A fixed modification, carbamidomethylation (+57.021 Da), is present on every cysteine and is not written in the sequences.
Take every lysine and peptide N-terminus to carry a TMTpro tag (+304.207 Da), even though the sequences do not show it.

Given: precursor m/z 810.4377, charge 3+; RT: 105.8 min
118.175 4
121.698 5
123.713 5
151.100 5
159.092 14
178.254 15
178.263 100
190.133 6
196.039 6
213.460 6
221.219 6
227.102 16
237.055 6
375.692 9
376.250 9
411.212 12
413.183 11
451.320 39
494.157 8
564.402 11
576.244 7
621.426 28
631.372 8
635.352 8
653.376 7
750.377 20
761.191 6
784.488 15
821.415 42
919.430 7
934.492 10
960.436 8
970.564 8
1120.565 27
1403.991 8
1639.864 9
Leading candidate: AMQDALADLPEWYGIK (prob. 99%)
Precursor mass error: -1.8 ppm
Explained intensity: 52%
Bond coverage: 11 of 15
Protein match: Probable leucine--tRNA ligase, mitochondrial (Lars2, Q8VDC0)
Location: 250-265
Organism: Mus musculus
Order not shown by the fragments: M2-Q3, A7-D8, L9-E11
Fragment ions:
159.092 → imm(W)
227.102 → int. PE
376.250 → b1+
413.183 → int. PEW
451.320 → y1+
564.402 → y2+
576.244 → int. PEWY
621.426 → y3+
635.352 → b3+
750.377 → b4+
784.488 → y4+
821.415 → b5+
934.492 → b6+
970.564 → y5+
1120.565 → b8+

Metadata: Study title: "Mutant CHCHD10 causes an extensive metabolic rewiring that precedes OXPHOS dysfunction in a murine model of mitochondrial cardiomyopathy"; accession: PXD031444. The sample is from Mus musculus. Recorded for this sample: material: heart. Digestion protease: trypsin. Instrument: Orbitrap Fusion Lumos (fragmentation by HCD).